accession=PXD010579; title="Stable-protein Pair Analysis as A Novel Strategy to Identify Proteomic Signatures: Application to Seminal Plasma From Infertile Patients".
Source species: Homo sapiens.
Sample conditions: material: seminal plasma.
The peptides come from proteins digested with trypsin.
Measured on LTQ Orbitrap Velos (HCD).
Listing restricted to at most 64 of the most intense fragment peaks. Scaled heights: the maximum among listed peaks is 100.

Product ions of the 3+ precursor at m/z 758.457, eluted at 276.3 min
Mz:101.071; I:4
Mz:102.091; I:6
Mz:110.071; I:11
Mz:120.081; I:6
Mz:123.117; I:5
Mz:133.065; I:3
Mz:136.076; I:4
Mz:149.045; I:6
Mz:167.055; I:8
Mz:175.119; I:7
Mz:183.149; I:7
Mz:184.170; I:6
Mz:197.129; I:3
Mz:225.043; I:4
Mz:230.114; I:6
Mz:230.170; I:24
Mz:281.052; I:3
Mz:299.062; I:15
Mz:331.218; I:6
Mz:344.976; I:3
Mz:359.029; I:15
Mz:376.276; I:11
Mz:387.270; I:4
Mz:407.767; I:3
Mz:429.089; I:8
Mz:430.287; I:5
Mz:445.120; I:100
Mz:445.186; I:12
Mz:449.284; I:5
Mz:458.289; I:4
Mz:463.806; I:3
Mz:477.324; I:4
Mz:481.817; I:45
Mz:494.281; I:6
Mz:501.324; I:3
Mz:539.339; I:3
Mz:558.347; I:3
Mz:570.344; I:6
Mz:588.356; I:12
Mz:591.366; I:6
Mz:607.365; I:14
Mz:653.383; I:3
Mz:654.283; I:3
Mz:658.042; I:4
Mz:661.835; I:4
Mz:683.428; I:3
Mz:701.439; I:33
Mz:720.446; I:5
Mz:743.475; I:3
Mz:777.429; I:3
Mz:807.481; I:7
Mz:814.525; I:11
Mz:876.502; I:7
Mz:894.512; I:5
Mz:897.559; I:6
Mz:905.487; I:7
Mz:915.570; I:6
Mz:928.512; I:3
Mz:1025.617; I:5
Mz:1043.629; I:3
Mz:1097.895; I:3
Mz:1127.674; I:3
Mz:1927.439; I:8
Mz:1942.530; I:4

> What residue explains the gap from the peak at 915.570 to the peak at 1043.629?
The step is 128.059; glutamine (Q) has residue mass 128.059 and matches it.

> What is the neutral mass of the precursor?
Mass (neutral) 2272.349 Da, computed as (m/z − 1.00728) × 3.

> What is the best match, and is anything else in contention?
[TMT6plex]-SIASLLTQVLLGAGENTK[TMT6plex]
Match probability: 99%
Could also be: none in contention

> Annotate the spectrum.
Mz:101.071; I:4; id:Imm-Q
Mz:102.091; I:6; id:unassigned
Mz:110.071; I:11; id:unassigned
Mz:120.081; I:6; id:unassigned
Mz:123.117; I:5; id:unassigned
Mz:133.065; I:3; id:unassigned
Mz:136.076; I:4; id:unassigned
Mz:149.045; I:6; id:unassigned
Mz:167.055; I:8; id:unassigned
Mz:175.119; I:7; id:unassigned
Mz:183.149; I:7; id:unassigned
Mz:184.170; I:6; id:unassigned
Mz:197.129; I:3; id:unassigned
Mz:225.043; I:4; id:unassigned
Mz:230.114; I:6; id:unassigned
Mz:230.170; I:24; id:tag ion
Mz:281.052; I:3; id:unassigned
Mz:299.062; I:15; id:unassigned
Mz:331.218; I:6; id:unassigned
Mz:344.976; I:3; id:unassigned
Mz:359.029; I:15; id:unassigned
Mz:376.276; I:11; id:y1
Mz:387.270; I:4; id:unassigned
Mz:407.767; I:3; id:unassigned
Mz:429.089; I:8; id:unassigned
Mz:430.287; I:5; id:b2
Mz:445.120; I:100; id:unassigned
Mz:445.186; I:12; id:unassigned
Mz:449.284; I:5; id:unassigned
Mz:458.289; I:4; id:unassigned
Mz:463.806; I:3; id:unassigned
Mz:477.324; I:4; id:y2
Mz:481.817; I:45; id:unassigned
Mz:494.281; I:6; id:unassigned
Mz:501.324; I:3; id:b3
Mz:539.339; I:3; id:unassigned
Mz:558.347; I:3; id:unassigned
Mz:570.344; I:6; id:b4-18
Mz:588.356; I:12; id:b4
Mz:591.366; I:6; id:y3
Mz:607.365; I:14; id:unassigned
Mz:653.383; I:3; id:unassigned
Mz:654.283; I:3; id:unassigned
Mz:658.042; I:4; id:unassigned
Mz:661.835; I:4; id:unassigned
Mz:683.428; I:3; id:b5-18
Mz:701.439; I:33; id:b5
Mz:720.446; I:5; id:unassigned
Mz:743.475; I:3; id:unassigned
Mz:777.429; I:3; id:y5
Mz:807.481; I:7; id:unassigned
Mz:814.525; I:11; id:b6
Mz:876.502; I:7; id:unassigned
Mz:894.512; I:5; id:unassigned
Mz:897.559; I:6; id:b7-18
Mz:905.487; I:7; id:y7
Mz:915.570; I:6; id:b7
Mz:928.512; I:3; id:unassigned
Mz:1025.617; I:5; id:b8-18
Mz:1043.629; I:3; id:b8
Mz:1097.895; I:3; id:unassigned
Mz:1127.674; I:3; id:unassigned
Mz:1927.439; I:8; id:unassigned
Mz:1942.530; I:4; id:unassigned

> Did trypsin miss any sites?
No missed sites.

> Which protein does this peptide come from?
Plasma protease C1 inhibitor (SERPING1, P05155), residues 173 to 190.

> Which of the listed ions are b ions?
b2, b3, b4, b5, b6, b7 and b8.

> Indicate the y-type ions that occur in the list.
y1, y2, y3, y5 and y7.